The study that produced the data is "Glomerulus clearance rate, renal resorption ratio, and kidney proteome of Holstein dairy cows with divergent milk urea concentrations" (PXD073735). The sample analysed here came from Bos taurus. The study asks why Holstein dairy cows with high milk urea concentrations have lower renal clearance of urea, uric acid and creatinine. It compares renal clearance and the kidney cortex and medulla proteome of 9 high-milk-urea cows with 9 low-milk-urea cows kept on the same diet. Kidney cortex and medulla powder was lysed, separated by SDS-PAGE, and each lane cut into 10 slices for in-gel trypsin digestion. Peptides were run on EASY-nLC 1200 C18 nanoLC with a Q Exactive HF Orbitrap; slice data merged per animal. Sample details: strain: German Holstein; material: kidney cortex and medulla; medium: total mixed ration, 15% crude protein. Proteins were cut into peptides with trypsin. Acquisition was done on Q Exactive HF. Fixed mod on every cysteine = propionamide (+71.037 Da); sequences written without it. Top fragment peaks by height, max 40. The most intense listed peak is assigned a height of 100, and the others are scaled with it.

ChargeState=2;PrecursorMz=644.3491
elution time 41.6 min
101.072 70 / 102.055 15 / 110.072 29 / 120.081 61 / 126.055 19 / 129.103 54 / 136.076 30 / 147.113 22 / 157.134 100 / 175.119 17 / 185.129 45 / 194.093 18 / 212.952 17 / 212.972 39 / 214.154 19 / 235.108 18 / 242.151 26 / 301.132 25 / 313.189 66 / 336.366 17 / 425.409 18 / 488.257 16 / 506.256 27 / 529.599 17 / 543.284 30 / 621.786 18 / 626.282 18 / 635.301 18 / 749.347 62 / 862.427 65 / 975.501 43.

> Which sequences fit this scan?
AIQILNEGASSGK
Estimated confidence: 0.99

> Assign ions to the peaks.
mz,ion
101.072,imm Q
102.055,imm E
129.103,y1-H2O
147.113,y1
157.134,a2
185.129,b2
214.154,int. IQ-CO
242.151,int. IQ
313.189,b3
488.257,y10++
506.256,y6
543.284,y11-H2O++
635.301,y7
749.347,y8
862.427,y9
975.501,y10

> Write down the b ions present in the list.
b2 and b3.

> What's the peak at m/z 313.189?
The peak at m/z 313.189 belongs to b3, i.e. the first 3 residues (AIQ), charge 1+.

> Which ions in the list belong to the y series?
y1, y6, y7, y8, y9 and y10.